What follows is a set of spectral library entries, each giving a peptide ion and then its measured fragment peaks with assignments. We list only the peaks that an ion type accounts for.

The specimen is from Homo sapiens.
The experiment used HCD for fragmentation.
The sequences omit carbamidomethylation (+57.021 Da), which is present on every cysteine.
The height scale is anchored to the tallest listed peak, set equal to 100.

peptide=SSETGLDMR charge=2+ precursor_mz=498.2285
141.067	2	internal-TG-H2O
147.077	20	a2
157.062	18	b2-H2O
158.094	2	y1-NH3
159.077	2	internal-TG
175.072	23	b2
175.120	16	y1
189.088	4	internal-SE-CO
199.073	11	internal-SE-H2O
213.088	8	internal-ET-H2O
217.083	8	internal-SE
231.099	2	internal-ET
286.105	24	b3-H2O
289.135	5	y2-NH3
304.116	3	b3
306.161	100	y2
318.130	3	internal-SET
405.168	3	b4
421.188	28	y3
445.706	3	y8-H2O^2
534.275	5	y4
591.294	59	y5
674.335	4	y6-H2O
692.342	81	y6
803.376	10	y7-H2O
821.386	33	y7
Match confidence: 99%